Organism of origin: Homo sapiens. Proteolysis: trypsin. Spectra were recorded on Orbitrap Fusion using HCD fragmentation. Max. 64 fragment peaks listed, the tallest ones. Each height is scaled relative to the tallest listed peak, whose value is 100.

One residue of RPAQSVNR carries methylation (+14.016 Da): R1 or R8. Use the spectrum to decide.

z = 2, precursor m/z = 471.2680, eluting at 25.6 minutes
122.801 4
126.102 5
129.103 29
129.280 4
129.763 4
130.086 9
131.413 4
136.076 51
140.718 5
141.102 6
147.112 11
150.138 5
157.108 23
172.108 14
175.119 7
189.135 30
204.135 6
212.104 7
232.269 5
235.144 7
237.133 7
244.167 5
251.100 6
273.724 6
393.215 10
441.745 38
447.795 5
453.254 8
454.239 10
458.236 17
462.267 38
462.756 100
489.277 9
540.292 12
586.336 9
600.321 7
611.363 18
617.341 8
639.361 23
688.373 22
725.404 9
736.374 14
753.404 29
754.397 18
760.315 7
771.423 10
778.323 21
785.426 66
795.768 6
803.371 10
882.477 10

It sits on R8: RPAQSVNR[Methyl]. The fragment evidence, y1 at 189.135, b6 at 639.361 and y7 at 785.426, agrees with R8 but not with R1.

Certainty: highly likely
Peak identities: 172.108 y1-NH3, 189.135 y1, 237.133 b2-NH3, 393.215 y7²⁺, 453.254 b4, 462.267 parent-H2O²⁺, 462.756 parent-NH3²⁺, 489.277 y4, 540.292 b5, 600.321 y5-NH3, 611.363 a6, 617.341 y5, 639.361 b6, 688.373 y6, 725.404 a7, 736.374 b7-NH3, 753.404 b7, 785.426 y7